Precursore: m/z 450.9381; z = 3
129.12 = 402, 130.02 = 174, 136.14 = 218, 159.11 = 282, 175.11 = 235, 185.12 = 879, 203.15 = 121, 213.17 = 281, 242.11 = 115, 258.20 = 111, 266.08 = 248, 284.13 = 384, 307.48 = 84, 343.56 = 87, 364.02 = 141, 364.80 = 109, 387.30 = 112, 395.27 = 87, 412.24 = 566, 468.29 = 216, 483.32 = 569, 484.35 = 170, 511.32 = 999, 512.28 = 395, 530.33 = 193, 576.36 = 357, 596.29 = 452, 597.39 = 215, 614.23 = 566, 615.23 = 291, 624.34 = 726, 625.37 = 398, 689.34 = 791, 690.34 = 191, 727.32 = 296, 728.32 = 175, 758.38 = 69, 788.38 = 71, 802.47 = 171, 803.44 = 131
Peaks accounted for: 284.13 [y2 +HK], 614.23 [y5 +GSW], 727.32 [y6 +L], 364.02 [y6++], 412.24 [b4], 511.32 [b5 +V], 624.34 [b6 +L], 266.08 [y2-H2O], 395.27 [b4-NH3], 483.32 [a5], 159.11 [imm. W], 512.28 [b5 isotope], 615.23 [y5 isotope], 728.32 [y6 isotope]
Assignment: RVVGVLLGSWHK (confident)
Modified residues: none
Precursor mass error: -0.5 ppm
Share of listed intensity explained: 47%
Cleavages seen: 5 of 11
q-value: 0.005
Measured neutral mass: 1349.792 Da
Stretches of unproven order: R1-G4, G8-W10, H11-K12

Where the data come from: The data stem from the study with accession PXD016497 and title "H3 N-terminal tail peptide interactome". The material is from Xenopus laevis. Sample details: material: egg extract; extract: biotinylated H3.3 N-terminal tail peptide pull-down, streptavidin beads. Cleavage enzyme: trypsin. The instrument in this experiment was Orbitrap Fusion; ions were fragmented by HCD. MS2 resolution: low (0.5 m/z tolerance).